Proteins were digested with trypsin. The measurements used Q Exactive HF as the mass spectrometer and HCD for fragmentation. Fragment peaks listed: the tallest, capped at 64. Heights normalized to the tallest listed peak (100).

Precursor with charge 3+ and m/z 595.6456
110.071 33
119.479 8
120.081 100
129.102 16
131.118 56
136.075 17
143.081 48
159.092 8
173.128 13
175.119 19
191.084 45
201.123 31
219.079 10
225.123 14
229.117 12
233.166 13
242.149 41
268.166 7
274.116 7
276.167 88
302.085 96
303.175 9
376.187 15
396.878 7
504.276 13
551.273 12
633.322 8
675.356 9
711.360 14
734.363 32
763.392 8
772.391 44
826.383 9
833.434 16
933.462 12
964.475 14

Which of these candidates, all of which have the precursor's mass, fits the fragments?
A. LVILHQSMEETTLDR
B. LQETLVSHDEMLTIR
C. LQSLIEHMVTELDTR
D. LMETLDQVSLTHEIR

LQSLIEHMVTELDTR (C). Looking at matched b and y ions, we get 3 for A, 4 for B, 10 for C and 1 for D.

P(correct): 0.99
Matched peaks: imm(H) at 110.071 | y1 at 175.119 | b2-NH3 at 225.123 | b2 at 242.149 | y2 at 276.167 | y4 at 504.276 | y9++ at 551.273 | y5 at 633.322 | y6 at 734.363 | y13-H2O++ at 763.392 | y13++ at 772.391 | y7 at 833.434 | y8 at 964.475